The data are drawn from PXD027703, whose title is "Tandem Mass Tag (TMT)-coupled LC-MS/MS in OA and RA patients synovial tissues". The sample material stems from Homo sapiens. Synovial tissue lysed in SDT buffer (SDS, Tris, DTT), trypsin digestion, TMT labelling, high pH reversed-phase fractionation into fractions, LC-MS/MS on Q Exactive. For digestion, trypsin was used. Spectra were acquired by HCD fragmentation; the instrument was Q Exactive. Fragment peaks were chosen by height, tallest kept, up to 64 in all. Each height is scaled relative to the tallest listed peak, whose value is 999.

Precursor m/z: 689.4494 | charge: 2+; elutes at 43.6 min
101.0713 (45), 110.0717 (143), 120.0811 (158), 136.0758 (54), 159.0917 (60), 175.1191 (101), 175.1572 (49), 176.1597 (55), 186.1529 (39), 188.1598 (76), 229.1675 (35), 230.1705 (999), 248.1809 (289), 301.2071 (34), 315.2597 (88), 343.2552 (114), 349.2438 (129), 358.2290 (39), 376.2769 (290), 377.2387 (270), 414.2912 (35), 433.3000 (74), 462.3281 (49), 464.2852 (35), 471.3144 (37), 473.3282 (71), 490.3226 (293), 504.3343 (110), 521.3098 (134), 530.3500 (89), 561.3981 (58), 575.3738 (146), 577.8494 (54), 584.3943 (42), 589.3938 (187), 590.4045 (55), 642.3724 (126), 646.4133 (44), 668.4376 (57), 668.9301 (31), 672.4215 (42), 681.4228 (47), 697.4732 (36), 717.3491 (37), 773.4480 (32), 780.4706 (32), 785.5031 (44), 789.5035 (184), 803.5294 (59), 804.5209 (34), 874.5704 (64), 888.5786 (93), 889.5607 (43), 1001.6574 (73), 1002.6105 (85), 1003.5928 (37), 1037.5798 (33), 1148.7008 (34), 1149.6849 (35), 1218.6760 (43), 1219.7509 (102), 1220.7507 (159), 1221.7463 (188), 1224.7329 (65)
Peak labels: 376.2769: y1 | 504.3343: y2 | 575.3738: y3 | 789.5035: y5 | 888.5786: y6 | 1001.6574: y7 | 377.2387: b1 | 490.3226: b2 | 589.3938: b3 | 803.5294: b5 | 874.5704: b6 | 1002.6105: b7 | 672.4215: b4-H2O | 785.5031: b5-H2O | 349.2438: a1 | 462.3281: a2 | 561.3981: a3 | 101.0713: imm Q | 120.0811: imm F | 230.1705: tag ion
Peptide call: [TMT6plex]-FLVTLAQK[TMT6plex] (confidence 0.99)
Chemical formula: C60[13C]8H114N12[15N]2O15
Theoretical neutral mass: 1376.8797 Da
Precursor mass error: +3.3 ppm
Explained intensity: 53%
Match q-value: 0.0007
Species: Homo sapiens